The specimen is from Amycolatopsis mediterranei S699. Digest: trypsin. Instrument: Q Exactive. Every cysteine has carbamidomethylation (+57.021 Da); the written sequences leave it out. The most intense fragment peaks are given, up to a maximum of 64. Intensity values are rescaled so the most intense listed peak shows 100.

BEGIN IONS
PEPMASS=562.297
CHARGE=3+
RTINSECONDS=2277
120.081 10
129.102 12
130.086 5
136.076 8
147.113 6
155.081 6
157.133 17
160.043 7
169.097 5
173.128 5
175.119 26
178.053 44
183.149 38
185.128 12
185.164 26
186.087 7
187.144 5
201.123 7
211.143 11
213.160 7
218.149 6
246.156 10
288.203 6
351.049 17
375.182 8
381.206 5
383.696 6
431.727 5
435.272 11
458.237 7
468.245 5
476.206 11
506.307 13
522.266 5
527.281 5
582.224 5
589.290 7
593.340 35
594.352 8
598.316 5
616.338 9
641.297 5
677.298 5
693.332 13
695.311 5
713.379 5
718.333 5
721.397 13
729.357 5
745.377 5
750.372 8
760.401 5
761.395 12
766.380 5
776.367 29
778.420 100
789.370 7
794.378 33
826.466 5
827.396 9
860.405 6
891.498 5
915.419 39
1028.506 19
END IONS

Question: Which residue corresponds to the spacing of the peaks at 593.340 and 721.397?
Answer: The spacing comes out at 128.057. That corresponds to glutamine (Q), residue mass 128.059.

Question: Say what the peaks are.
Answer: [(778.420, "y(7)"), (593.340, "y(5)"), (794.378, "b(8)"), (776.367, "b(8)-H2O"), (175.119, "y(1)"), (185.164, "a(2)"), (721.397, "y(6)"), (693.332, "b(7)"), (506.307, "y(4)"), (761.395, "y(7)-NH3"), (435.272, "y(3)"), (120.081, "immonium F"), (186.087, "internal GQ"), (213.160, "b(2)"), (288.203, "y(2)"), (766.380, "a(8)"), (891.498, "y(8)"), (522.266, "b(5)")]

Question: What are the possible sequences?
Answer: VIGHDGNTIGQSAFLR (almost certain)
Likely interfering peptide: KAESVTPLAAELGEDR [z=3] - y(4) 476.206, y(5) 589.290, b(7) 713.379, y(6) 718.333, y(7) 789.370, b(8) 826.466, y(8) 860.405